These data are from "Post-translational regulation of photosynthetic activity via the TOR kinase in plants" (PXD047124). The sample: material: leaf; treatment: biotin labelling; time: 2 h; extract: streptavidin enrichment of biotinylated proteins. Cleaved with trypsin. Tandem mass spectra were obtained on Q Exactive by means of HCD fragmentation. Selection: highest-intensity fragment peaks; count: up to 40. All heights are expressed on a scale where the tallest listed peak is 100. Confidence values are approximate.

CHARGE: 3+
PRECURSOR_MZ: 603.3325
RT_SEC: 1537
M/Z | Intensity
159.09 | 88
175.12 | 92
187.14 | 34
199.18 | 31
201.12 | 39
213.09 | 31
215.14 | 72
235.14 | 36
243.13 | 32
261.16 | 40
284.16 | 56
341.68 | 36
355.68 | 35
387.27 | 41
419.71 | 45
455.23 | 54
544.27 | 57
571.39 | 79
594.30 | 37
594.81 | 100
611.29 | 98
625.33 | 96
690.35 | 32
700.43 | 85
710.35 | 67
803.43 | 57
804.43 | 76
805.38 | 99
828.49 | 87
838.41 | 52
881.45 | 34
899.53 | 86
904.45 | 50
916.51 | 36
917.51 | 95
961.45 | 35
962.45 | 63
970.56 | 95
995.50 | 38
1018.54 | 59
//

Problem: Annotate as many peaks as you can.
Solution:
175.12 → y1
387.27 → y3
571.39 → y5
700.43 → y6
828.49 → y7
899.53 → y8
970.56 → y9
611.29 → b6
710.35 → b7
355.68 → b7++
838.41 → b8
419.71 → b8++
455.23 → b9++

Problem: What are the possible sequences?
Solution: GGRPENVQAAQEALLVR (99%)

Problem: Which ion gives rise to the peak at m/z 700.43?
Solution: Identity of m/z 700.43: y6 - the last 6 residues (EALLVR), charge 1+.

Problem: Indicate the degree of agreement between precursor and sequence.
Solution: By calculation the m/z is 603.3306, which means an error of +3.1 ppm.